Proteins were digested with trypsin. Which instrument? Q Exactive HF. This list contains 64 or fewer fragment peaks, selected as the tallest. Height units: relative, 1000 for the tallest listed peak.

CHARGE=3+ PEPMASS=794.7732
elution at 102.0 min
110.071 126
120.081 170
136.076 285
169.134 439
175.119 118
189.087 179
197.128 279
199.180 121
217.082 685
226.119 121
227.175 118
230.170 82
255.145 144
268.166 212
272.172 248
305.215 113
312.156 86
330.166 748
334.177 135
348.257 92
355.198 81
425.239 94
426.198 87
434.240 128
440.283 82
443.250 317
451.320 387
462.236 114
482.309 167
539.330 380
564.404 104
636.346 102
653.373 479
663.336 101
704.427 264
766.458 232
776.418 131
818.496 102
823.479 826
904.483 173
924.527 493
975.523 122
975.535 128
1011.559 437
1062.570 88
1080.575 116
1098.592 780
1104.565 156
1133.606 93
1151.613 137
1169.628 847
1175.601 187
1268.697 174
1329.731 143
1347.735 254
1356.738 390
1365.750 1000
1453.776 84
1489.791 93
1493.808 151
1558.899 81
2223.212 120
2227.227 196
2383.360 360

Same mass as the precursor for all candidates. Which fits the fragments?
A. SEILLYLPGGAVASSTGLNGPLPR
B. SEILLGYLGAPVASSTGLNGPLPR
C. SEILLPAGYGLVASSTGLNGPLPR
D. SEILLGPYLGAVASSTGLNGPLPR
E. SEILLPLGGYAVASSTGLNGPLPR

Select B (SEILLGYLGAPVASSTGLNGPLPR). The b and y ions that match come to 16 for A, 18 for B, 15 for C, 15 for D and 15 for E.

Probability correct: 0.99
Peaks accounted for:
136.08 → Imm-Y
169.13 → internal-PV-CO
175.12 → y1
189.09 → a2
197.13 → internal-PV
199.18 → internal-IL-CO
217.08 → b2
226.12 → internal-GAP
227.18 → internal-IL
255.15 → y2-NH3
268.17 → internal-APV
272.17 → y2
312.16 → b3-H2O
330.17 → b3
334.18 → internal-LGY
355.20 → internal-PVAS
425.24 → b4-H2O
443.25 → b4
482.31 → y4
539.33 → y5
636.35 → y6-NH3
653.37 → y6
766.46 → y7
776.42 → b7
823.48 → y8
924.53 → y9
1011.56 → y10
1080.58 → y11-H2O
1098.59 → y11
1151.61 → y12-H2O
1169.63 → y12
1268.70 → y13
1347.74 → y14-H2O
1365.75 → y14
1493.81 → y16